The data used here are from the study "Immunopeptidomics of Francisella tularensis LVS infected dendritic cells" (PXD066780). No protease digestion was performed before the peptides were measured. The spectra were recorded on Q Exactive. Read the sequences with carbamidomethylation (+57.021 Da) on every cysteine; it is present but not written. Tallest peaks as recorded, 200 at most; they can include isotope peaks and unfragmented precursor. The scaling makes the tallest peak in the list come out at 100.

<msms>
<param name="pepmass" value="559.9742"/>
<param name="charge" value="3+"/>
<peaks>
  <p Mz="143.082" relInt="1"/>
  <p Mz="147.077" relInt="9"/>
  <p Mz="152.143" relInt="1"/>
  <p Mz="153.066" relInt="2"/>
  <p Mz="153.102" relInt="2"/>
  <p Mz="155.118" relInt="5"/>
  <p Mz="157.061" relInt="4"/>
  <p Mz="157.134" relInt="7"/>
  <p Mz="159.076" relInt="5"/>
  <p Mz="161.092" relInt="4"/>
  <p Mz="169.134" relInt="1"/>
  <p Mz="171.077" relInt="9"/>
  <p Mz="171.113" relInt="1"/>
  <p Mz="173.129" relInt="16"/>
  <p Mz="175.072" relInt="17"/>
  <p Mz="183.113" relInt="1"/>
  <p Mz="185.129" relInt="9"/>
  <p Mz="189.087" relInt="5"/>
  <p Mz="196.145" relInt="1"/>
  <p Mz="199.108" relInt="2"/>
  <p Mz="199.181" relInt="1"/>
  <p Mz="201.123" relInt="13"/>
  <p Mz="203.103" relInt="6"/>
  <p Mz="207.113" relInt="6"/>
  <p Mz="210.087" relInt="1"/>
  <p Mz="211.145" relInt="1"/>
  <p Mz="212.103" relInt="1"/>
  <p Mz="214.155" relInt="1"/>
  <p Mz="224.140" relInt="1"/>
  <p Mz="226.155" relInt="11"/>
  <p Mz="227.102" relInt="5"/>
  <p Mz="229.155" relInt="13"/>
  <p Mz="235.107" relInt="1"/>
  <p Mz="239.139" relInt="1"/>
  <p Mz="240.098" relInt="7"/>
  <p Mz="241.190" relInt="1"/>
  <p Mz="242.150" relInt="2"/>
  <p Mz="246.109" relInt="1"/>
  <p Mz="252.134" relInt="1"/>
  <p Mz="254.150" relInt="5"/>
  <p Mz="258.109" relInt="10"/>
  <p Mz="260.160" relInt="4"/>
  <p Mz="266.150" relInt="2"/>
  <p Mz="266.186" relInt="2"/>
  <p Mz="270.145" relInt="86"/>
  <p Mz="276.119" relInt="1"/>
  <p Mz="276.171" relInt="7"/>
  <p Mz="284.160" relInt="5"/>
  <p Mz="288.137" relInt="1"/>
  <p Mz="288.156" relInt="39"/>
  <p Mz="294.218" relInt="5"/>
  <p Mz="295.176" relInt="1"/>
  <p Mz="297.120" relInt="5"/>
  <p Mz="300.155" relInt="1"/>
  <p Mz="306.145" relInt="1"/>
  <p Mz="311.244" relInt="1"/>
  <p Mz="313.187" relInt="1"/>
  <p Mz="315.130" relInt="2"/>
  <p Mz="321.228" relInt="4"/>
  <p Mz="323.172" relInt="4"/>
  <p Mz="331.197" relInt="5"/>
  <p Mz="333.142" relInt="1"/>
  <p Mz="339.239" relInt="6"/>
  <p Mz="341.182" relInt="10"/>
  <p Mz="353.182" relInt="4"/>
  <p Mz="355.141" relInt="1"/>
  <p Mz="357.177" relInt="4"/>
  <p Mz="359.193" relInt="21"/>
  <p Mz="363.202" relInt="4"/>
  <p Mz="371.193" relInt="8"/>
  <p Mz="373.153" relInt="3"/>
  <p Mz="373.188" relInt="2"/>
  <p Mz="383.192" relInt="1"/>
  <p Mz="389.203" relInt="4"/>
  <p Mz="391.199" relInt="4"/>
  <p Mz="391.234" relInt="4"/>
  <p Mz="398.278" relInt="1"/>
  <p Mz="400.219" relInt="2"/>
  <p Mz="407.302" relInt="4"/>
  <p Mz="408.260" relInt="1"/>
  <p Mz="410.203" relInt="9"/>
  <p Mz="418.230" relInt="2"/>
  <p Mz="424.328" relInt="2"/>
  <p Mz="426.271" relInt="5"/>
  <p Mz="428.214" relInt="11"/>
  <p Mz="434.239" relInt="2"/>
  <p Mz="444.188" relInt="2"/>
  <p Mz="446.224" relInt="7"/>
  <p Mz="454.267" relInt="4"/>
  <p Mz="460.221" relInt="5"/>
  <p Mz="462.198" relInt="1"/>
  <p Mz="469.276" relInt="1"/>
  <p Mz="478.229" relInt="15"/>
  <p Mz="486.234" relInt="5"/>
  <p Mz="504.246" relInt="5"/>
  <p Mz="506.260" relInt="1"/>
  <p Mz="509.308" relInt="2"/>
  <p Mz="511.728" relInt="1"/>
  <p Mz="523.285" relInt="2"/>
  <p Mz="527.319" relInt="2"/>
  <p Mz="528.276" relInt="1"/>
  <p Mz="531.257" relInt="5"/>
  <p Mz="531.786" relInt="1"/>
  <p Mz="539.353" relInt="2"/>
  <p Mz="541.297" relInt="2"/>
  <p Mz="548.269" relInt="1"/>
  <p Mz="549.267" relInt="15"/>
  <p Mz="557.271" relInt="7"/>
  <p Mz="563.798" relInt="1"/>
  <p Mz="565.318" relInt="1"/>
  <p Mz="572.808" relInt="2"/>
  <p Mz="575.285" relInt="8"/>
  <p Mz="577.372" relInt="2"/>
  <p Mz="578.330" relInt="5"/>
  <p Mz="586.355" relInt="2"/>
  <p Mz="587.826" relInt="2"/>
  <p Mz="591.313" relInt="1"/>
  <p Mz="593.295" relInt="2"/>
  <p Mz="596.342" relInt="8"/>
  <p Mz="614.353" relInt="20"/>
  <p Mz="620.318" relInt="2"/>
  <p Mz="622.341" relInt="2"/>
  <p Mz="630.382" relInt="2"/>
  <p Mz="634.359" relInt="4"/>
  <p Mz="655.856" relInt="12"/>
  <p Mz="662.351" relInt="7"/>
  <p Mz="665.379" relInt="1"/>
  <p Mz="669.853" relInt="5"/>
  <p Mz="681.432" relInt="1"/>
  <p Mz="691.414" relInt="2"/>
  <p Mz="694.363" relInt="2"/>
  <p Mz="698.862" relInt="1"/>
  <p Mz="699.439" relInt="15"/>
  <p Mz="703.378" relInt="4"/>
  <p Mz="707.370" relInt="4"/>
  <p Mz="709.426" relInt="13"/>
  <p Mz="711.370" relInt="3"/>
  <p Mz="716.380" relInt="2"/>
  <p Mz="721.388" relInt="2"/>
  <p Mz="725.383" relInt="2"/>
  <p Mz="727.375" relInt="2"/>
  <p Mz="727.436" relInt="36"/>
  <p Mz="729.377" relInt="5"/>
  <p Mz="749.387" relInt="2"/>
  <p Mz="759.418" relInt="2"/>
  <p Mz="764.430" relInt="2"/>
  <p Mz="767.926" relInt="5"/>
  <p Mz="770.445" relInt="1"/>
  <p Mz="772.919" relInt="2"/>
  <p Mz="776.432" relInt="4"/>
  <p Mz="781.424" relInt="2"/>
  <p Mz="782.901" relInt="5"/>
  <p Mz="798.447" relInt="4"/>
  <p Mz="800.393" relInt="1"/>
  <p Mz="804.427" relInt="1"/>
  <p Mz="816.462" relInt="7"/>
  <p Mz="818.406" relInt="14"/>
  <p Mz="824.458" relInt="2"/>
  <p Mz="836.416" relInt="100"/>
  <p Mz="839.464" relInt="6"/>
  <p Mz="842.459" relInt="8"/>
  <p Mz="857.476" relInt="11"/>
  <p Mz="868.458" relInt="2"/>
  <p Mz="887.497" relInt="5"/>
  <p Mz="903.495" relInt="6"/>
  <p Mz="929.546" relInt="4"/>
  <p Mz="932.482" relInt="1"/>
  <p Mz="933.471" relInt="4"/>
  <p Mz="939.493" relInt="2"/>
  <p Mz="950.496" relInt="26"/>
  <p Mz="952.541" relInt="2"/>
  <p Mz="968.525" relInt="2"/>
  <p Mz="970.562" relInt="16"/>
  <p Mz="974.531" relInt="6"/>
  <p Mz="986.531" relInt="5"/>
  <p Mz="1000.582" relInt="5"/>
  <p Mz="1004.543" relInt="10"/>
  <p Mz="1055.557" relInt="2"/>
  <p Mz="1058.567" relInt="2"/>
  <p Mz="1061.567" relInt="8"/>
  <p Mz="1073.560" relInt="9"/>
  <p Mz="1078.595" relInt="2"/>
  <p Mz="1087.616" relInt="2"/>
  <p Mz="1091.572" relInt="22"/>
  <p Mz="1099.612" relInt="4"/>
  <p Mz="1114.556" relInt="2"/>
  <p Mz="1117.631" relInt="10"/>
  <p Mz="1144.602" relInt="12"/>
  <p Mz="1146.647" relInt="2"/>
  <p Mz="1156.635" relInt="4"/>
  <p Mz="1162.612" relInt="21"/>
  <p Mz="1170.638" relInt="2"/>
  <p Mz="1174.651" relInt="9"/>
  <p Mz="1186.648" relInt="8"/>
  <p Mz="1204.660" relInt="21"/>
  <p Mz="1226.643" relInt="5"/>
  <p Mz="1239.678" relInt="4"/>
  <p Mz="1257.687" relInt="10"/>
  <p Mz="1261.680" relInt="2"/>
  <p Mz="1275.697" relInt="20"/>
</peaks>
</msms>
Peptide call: SSIASFKDPKISTSLP (confidence 0.99)
Calculated mass: 1676.8985 Da | Precursor mass error: +1.4 ppm | Bonds covered: 12 of 15 | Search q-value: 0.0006 | Organism: Mus musculus | Order taken from the database: T13-S14, L15-P16
Assignments: a2 (147.077); b2-H2O (157.061); b2 (175.072); y2-H2O (211.145); y2 (229.155); int. STS-H2O (258.109); a3 (260.160); b3-H2O (270.145); int. STS (276.119); int. ASF-H2O (288.137); b3 (288.156); int. ASF (306.145); a4 (331.197); int. PKI (339.239); b4-H2O (341.182); b4 (359.193); int. SFK (363.202); int. ISTS (389.203); int. FKD (391.199); a5 (418.230); int. PKIS (426.271); b5-H2O (428.214); int. ASFK (434.239); b5 (446.224); int. DPKI (454.267); int. KDPK (469.276); int. SFKD (478.229); int. PKIST (527.319); b6-H2O (575.285); b11++ (587.826); b6 (593.295); int. PKISTS (614.353); b12-H2O++ (622.341); b7-H2O (703.378); b14-H2O++ (716.380); b7 (721.388); b14++ (725.383); y7-H2O (727.436); b15-H2O++ (772.919); b8-H2O (818.406); b8 (836.416); b9 (933.471); b10 (1061.567); a11 (1146.647); b11-H2O (1156.635); b11 (1174.651); b12 (1261.680)